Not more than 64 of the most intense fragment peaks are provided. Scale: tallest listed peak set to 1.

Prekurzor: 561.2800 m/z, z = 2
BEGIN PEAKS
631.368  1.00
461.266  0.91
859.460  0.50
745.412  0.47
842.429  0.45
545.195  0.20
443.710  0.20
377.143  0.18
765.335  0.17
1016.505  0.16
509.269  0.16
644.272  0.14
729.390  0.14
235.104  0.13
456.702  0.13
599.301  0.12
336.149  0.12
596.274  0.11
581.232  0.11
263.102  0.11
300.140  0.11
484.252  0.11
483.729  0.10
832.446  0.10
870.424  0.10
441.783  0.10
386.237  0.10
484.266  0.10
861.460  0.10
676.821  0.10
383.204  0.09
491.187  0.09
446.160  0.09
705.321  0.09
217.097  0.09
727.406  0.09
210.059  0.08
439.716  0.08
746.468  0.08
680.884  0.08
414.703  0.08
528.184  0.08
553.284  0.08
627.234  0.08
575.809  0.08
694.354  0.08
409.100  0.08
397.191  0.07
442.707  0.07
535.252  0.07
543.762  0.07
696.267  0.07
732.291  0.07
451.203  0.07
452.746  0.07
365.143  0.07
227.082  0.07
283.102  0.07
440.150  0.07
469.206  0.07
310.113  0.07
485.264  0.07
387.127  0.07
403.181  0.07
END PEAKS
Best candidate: DFNNAVSQVK
P(correct): 90%
Modified residues: none
Elemental formula: C48H76N14O17
Theoretical neutral mass: 1120.5513 Da
Explained intensity: 47%
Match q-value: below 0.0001
Source protein: Enoyl-CoA delta isomerase 2 (ECI2, A0AAA9TZC7)
Protein positions: 41-50
Order taken from the database: D1-F2, A5-V6, S7-K10
Labelled peaks:
235.104	a2
263.102	b2
377.143	b3
461.266	y4
491.187	b4
545.195	b5-NH3
631.368	y6
644.272	b6-NH3
727.406	y7-H2O
745.412	y7
842.429	y8-NH3
859.460	y8

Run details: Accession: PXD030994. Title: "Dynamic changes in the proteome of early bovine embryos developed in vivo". Sample species: Bos taurus. Conditions of this sample: strain: Holstein (donor dams); material: pooled embryos; setting: developed in vivo; time: blastocyst. Peptides were generated by digestion with trypsin. Mass spectrometer used: timsTOF Pro.